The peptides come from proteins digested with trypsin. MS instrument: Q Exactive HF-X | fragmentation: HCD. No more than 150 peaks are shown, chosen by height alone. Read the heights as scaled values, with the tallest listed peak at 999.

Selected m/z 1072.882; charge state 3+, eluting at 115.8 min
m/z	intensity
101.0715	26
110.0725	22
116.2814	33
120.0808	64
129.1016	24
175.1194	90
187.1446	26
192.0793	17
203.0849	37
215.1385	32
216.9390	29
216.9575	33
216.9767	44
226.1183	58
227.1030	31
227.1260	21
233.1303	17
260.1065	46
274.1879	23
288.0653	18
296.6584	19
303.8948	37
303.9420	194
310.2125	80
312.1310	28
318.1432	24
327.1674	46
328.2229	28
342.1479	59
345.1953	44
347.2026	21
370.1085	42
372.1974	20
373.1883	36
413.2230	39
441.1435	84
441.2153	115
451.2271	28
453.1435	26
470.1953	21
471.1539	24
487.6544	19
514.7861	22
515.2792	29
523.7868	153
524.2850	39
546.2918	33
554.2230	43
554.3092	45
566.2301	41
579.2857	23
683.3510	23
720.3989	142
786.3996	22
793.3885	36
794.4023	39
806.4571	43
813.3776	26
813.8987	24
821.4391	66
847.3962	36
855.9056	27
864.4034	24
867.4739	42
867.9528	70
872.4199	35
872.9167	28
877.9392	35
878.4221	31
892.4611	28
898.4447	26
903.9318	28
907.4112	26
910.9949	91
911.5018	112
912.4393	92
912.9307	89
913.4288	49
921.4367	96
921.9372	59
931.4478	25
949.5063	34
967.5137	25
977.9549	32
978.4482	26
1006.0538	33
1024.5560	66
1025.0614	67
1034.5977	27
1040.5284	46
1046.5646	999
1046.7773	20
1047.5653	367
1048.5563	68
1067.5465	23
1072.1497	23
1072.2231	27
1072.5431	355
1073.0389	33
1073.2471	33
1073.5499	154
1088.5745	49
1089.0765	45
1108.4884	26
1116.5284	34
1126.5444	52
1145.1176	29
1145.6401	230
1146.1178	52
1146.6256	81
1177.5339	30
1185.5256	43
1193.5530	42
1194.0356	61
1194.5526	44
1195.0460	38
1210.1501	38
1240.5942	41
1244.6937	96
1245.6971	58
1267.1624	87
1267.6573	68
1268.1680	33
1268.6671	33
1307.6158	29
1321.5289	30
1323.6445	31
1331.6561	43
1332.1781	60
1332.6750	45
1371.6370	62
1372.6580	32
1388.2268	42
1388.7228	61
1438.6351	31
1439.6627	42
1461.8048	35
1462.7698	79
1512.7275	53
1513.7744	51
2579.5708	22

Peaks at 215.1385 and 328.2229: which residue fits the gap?
The interval measures 113.0844 and matches leucine or isoleucine (L/I), residue mass 113.0841.

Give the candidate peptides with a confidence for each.
LTIMQFMNHPWINQSMVVPQTPLYTAR 99%

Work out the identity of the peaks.
175.1194 y1 +R, 347.2026 y3 +TA, 720.3989 y6 +PLY, 821.4391 y7 +T, 949.5063 y8 +Q, 1046.5646 y9 +P, 523.7868 y9 2+, 1145.6401 y10 +V, 1244.6937 y11 +V, 1462.7698 y13 +SM, 215.1385 b2 +LT, 328.2229 b3 +I, 1116.5284 b9, 1512.7275 b12 +PWI, 813.8987 b13 2+ +N, 877.9392 b14 2+ +Q, 921.4367 b15 2+ +S, 514.7861 y9-H2O 2+, 515.2792 y9-NH3 2+, 310.2125 b3-H2O, 912.4393 b15-H2O 2+, 977.9549 b16-H2O 2+, 1240.5942 b21-NH3 2+, 187.1446 a2, 226.1183 int. PQ, 260.1065 int. MQ, 327.1674 int. PQT, 373.1883 int. IMQ, 546.2918 int. PLYTA, 101.0715 Imm-Q, 110.0725 Imm-H, 120.0808 Imm-F, 524.2850 y9 2+ isotope, 921.9372 b15 2+ isotope, 978.4482 b16-H2O 2+ isotope, 1047.5653 y9 isotope, 1245.6971 y11 isotope

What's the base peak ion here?
That peak, m/z 1046.5646, is y9: the last 9 residues (PQTPLYTAR), charge 1+.

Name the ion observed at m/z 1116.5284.
The identity of the m/z 1116.5284 peak is b9: the first 9 residues (LTIMQFMNH), charge 1+.